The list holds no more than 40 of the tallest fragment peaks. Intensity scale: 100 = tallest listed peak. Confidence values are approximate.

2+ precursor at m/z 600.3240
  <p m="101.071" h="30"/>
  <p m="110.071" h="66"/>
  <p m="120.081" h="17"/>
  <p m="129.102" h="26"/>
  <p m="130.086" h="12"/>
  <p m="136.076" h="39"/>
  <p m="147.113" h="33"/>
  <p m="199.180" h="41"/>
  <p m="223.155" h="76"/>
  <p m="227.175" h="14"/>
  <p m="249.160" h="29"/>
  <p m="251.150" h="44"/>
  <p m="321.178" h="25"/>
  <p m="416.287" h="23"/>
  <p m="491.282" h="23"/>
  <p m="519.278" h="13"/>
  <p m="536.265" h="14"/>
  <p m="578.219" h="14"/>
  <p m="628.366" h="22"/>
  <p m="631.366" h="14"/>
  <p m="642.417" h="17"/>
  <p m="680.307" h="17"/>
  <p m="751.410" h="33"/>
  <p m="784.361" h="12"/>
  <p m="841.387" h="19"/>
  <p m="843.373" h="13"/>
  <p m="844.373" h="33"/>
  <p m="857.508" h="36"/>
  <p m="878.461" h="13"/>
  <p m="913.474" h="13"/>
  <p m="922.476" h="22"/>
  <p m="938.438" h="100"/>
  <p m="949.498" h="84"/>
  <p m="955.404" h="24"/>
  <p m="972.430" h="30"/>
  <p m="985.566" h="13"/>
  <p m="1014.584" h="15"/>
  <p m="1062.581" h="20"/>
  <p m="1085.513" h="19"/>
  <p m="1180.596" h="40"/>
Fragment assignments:
147.113  y1
416.287  y4
628.366  y6
878.461  y8
949.498  y9
1062.581  y10
251.150  b2
784.361  b7
129.102  y1-H2O
130.086  y1-NH3
223.155  a2
110.071  imm(H)
136.076  imm(Y)
What it could be:
1. HIASYPDVGLK | 99%
Chemical formula: C55H86N14O16
Calculated monoisotopic mass: 1198.6346 Da
Precursor neutral mass: 1198.633 Da
Order not fixed by the main ion series: S4-Y5, P6-D7, V8-L10

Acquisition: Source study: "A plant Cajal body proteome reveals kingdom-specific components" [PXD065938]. The sample derives from Nicotiana benthamiana. Sample conditions: material: leaf nuclear fractions and isolated Cajal bodies; extract: fluorescence-activated sorted nuclei and particles, crosslink reversed; method: label-free, Orbitrap Exploris 480, top20 HCD; pooled peak list. The digestion used trypsin. These are deconvoluted peaks, so an ion of higher charge, the precursor included, can appear at its 1+ m/z.